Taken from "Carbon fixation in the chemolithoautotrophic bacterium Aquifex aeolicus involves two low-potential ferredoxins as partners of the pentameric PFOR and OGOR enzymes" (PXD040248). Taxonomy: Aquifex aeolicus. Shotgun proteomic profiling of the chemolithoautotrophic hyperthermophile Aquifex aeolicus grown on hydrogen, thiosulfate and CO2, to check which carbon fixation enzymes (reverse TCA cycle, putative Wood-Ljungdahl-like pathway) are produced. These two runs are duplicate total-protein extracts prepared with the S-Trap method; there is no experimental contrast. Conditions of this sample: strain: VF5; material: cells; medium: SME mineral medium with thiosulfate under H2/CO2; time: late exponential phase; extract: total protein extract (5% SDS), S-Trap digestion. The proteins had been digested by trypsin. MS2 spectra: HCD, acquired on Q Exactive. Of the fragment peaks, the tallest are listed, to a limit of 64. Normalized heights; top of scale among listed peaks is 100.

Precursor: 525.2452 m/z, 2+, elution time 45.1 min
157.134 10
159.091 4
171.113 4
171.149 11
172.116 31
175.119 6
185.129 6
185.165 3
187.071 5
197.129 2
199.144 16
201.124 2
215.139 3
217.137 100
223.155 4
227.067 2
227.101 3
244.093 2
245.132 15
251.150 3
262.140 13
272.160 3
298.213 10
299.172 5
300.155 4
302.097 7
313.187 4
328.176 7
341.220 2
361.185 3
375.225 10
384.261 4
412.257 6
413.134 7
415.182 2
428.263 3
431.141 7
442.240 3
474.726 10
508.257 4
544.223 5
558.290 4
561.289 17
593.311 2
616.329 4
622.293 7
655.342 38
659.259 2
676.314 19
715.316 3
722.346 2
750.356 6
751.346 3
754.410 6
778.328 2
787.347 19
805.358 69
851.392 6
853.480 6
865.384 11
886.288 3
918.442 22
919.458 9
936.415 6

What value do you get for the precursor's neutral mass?
It is 1048.476 Da, since (m/z − 1.00728) × 2 gives that value.

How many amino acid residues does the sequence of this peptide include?
Peptide length = 9 residues.

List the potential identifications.
MIEN[+0.9840]GEIDK
Posterior probability: 0.99

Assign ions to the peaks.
{"262.14": "y2", "375.23": "y3", "561.29": "y5", "676.31": "y6", "805.36": "y7", "918.44": "y8", "245.13": "b2", "787.35": "y7-18", "217.14": "a2", "187.07": "internal GE", "300.16": "internal GEI", "302.10": "internal EN[+0.9840]G", "415.18": "internal IEN[+0.9840]G", "431.14": "internal EN[+0.9840]GE"}

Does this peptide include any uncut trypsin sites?
It has none.